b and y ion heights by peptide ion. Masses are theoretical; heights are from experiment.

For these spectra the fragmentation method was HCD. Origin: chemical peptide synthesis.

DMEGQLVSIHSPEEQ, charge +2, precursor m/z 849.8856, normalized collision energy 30
147.076,359 (y1);
247.075,798 (b2);
276.119,128 (y2);
376.117,549 (b3);
433.139,186 (b4);
502.214,595 (y4);
561.197,359 (b5);
589.246,379 (y5);
674.281,454 (b6);
726.305,601 (y6);
773.350,129 (b7);
839.389,166 (y7);
860.382,30 (b8);
926.421,1000 (y8);
973.466,12 (b9);
1025.490,634 (y9);
1110.525,65 (b10);
1138.574,402 (y10);
1197.557,78 (b11);
1266.632,45 (y11);
1323.654,262 (y12);
1423.652,90 (b13);
1452.697,63 (y13);
1552.695,65 (b14)

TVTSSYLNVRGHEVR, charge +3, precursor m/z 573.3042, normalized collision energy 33
175.119,39 (y1);
201.123,130 (b2);
274.187,92 (y2);
302.171,14 (b3);
377.209,2 (y6 2+);
403.230,3 (y3);
426.744,3 (y7 2+);
483.765,15 (y8 2+);
540.307,22 (y9 2+);
561.301,5 (b10 2+);
597.310,17 (y5);
621.839,51 (y10 2+);
658.341,2 (b12 2+);
665.355,111 (y11 2+);
708.871,207 (y12 2+);
759.395,1000 (y13 2+);
808.929,19 (y14 2+)

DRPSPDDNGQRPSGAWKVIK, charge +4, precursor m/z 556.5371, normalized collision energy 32
147.113,339 (y1);
260.197,137 (y2);
272.135,203 (b2);
359.265,118 (y3);
456.220,883 (b4);
480.941,48 (y13 3+);
487.360,88 (y4);
519.283,41 (y14 3+);
553.273,51 (b5);
635.375,77 (y11 2+);
655.317,99 (b18 3+);
663.886,544 (y12 2+);
668.300,240 (b6);
668.305,240 (b12 2+);
673.440,75 (y5);
693.012,50 (b19 3+);
720.907,290 (y13 2+);
740.332,94 (b14 2+);
775.851,130 (b15 2+);
778.421,257 (y14 2+);
783.327,338 (b7);
835.934,124 (y15 2+);
868.890,89 (b16 2+);
884.460,1000 (y16 2+)

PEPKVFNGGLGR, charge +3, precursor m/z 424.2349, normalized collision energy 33
175.119,292 (y1);
227.103,503 (b2);
232.140,194 (y2);
345.224,60 (y3);
402.246,218 (y4);
459.267,655 (y5);
474.275,177 (y9 2+);
522.801,397 (y10 2+);
573.310,608 (y6);
587.322,86 (y11 2+);
720.379,1000 (y7);
819.447,895 (y8);
947.542,78 (y9)

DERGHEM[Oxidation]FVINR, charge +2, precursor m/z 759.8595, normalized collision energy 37
175.119,1000 (y1);
245.077,82 (b2);
289.162,188 (y2);
362.654,115 (b6 2+);
401.178,288 (b3);
402.246,211 (y3);
436.172,246 (b7 2+);
501.314,181 (y4);
509.706,172 (b8 2+);
595.258,141 (b5);
637.825,82 (y10 2+);
648.383,322 (y5);
702.346,322 (y11 2+);
724.301,286 (b6);
795.418,67 (y6)